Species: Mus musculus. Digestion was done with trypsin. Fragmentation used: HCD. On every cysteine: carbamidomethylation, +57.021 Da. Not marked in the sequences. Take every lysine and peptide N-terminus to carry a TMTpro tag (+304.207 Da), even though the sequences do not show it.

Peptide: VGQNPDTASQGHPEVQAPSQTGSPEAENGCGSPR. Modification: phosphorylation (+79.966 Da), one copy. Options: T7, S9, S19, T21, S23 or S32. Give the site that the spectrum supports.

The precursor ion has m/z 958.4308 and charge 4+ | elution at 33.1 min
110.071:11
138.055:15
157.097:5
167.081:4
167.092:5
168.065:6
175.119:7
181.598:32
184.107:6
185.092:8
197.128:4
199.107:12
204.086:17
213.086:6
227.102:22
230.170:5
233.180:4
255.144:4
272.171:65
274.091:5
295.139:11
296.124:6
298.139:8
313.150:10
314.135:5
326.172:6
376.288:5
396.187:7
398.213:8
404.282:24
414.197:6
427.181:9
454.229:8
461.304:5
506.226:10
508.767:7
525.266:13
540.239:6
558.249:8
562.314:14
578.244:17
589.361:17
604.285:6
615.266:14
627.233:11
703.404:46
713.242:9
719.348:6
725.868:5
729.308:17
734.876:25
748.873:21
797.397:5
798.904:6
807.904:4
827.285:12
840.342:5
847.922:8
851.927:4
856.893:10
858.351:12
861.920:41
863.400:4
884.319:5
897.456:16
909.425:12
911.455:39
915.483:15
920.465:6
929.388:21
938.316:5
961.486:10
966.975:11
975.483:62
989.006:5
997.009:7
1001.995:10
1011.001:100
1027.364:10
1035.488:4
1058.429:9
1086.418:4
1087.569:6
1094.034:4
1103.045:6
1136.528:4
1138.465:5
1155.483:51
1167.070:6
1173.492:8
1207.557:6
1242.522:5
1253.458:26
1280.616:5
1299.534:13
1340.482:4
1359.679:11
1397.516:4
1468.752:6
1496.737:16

S32 accounts for y_11^2+ at 627.233, y_7 at 827.285 and y_11 at 1253.458, which S23 cannot do. Putting the modification on S32 matches y_11^2+ at 627.233, y_7 at 827.285 and y_11 at 1253.458; putting it on T21 does not. On the basis of y_11^2+ at 627.233, y_7 at 827.285 and y_11 at 1253.458, the site that fits is S32, not S19. Answer: S32 (VGQNPDTASQGHPEVQAPSQTGSPEAENGCGS(ph)PR).

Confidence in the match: very high, 99%
Matched peaks: 110.07: immonium H; 157.10: int. PS-CO; 167.08: int. PS-H2O; 175.12: y_1; 185.09: int. PS; 199.11: int. PE-CO; 213.09: int. PD; 227.10: int. PE; 255.14: y_2-NH3; 272.17: y_2; 295.14: int. PSQ-H2O; 296.12: int. PDT-H2O; 298.14: int. PEA; 313.15: int. PSQ; 314.14: int. PDT; 326.17: int. PEV; 376.29: a_1; 398.21: y_4-H3PO4; 404.28: b_1; 414.20: int. PSQT; 427.18: int. PEAE; 454.23: int. PEVQ; 461.30: b_2; 525.27: int. PEVQA; 558.25: y_5-H3PO4; 578.24: y_11-H3PO4^2+; 589.36: b_3; 615.27: y_6-H3PO4; 627.23: y_11^2+; 703.40: b_4; 713.24: y_6; 729.31: y_7-H3PO4; 748.87: b_12^2+; 797.40: b_13^2+; 827.29: y_7; 858.35: y_8-H3PO4; 861.92: b_14^2+; 911.46: b_15^2+; 915.48: b_6; 929.39: y_9-H3PO4; 938.32: y_8-H2O; 966.98: b_16-NH3^2+; 975.48: b_16^2+; 1002.00: b_17-H2O^2+; 1011.00: b_17^2+; 1027.36: y_9; 1058.43: y_10-H3PO4; 1087.57: b_8; 1094.03: b_19-H2O^2+; 1103.05: b_19^2+; 1155.48: y_11-H3PO4; 1167.07: b_20^2+; 1242.52: y_12-H3PO4; 1253.46: y_11; 1280.62: b_23-H2O^2+; 1299.53: y_13-H3PO4; 1340.48: y_12; 1359.68: b_11; 1397.52: y_13; 1468.75: a_12; 1496.74: b_12